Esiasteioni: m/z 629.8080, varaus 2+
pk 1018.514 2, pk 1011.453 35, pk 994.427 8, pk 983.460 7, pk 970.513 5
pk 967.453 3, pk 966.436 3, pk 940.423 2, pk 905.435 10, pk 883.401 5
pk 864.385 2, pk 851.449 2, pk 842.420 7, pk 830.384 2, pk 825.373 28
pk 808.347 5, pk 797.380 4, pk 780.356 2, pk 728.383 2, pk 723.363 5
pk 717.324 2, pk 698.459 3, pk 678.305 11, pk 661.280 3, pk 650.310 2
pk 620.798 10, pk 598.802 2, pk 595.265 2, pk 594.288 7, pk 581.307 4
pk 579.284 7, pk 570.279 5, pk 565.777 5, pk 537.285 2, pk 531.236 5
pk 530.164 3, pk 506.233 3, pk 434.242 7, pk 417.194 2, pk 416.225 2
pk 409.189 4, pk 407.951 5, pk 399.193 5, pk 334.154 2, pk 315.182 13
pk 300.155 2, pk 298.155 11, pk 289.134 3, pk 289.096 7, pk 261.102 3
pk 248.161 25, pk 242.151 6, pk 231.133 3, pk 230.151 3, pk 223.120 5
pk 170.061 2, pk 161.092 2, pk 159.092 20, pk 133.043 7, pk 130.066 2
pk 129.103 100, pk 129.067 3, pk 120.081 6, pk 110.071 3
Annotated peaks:
* 1011.453 = b_8
* 825.373 = b_7
* 248.161 = y_2
* 159.092 = W immonium
* 315.182 = internal WK
* 678.305 = b_6
* 620.798 = parent-H2O^2
* 994.427 = b_8-NH3
* 133.043 = C(cam) immonium
* 289.096 = b_3
* 594.288 = y_9^2
* 434.242 = y_3
* 983.460 = a_8
* 842.420 = y_6
* 120.081 = F immonium
* 565.777 = y_8^2
* 970.513 = y_7
* 531.236 = b_5
* 570.279 = b_9^2
* 808.347 = b_7-NH3
* 409.189 = internal NFF
* 581.307 = y_4
* 797.380 = a_7
* 230.151 = y_2-H2O
* 506.233 = b_8^2
* 661.280 = b_6-NH3
* 231.133 = y_2-NH3
* 289.134 = internal C(+57.02)K
* 129.067 = b_2
* 261.102 = a_3
* 728.383 = y_5
* 650.310 = a_6
* 537.285 = internal KNFF
* 334.154 = internal FW
* 416.225 = y_3-H2O
* 595.265 = internal NFFW
* 417.194 = b_4
Matches:
1. AGC(+57.02)KNFFWKT - very high
Mods: carbamidomethylation on C3
Chemical formula: C59H83N15O14S
Calculated mass: 1257.5965 Da
Error: +4.0 ppm
Explained intensity: 58%
Bonds covered: 9 of 9
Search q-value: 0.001
Measured neutral mass: 1257.601 Da
Order taken from the database: none

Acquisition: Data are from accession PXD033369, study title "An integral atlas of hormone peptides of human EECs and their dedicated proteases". Sample species: Homo sapiens. The sample: genotype: wild type. A protease was not used on the sample before the peptides were measured. Instrument = Orbitrap Exploris 480.